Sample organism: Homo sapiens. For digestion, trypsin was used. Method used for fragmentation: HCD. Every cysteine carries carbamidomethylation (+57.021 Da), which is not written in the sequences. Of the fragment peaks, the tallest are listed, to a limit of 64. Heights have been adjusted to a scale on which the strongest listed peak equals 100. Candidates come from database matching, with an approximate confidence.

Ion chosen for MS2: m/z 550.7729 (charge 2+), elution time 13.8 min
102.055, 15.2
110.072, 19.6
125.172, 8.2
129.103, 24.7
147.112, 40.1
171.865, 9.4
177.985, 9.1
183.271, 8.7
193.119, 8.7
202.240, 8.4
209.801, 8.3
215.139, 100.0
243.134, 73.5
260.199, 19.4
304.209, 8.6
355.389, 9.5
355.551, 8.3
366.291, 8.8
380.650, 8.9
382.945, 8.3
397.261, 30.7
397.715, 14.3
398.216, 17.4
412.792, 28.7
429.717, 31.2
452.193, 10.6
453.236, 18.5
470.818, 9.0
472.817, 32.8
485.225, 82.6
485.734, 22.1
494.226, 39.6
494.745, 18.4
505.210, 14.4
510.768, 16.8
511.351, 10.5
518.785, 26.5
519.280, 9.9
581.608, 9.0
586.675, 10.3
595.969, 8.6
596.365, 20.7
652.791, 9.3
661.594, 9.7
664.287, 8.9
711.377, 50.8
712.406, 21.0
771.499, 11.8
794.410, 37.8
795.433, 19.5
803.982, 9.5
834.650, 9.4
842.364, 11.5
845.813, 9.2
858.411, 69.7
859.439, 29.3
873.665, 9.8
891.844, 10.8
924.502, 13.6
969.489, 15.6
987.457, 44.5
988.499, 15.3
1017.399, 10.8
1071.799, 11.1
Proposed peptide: LEM[+15.9949]DAQHIK (99%)
Chemical formula: C46H77N13O16S
Theoretical neutral mass: 1099.5332 Da
Precursor mass error: -1.8 ppm
Explained intensity: 51%
Bond coverage: 6 of 8
Protein: GRIP and coiled-coil domain-containing protein 2 (GCC2, Q8IWJ2)
Species: Homo sapiens
Peaks accounted for: immonium E = 102.06; immonium H = 110.07; y1-H2O = 129.10; y1 = 147.11; a2 = 215.14; b2 = 243.13; y2 = 260.20; y3 = 397.26; y7^2 = 429.72; y8-H2O^2 = 485.23; y8^2 = 494.23; y6 = 711.38; y7-CH4SO = 794.41; y7 = 858.41; y8 = 987.46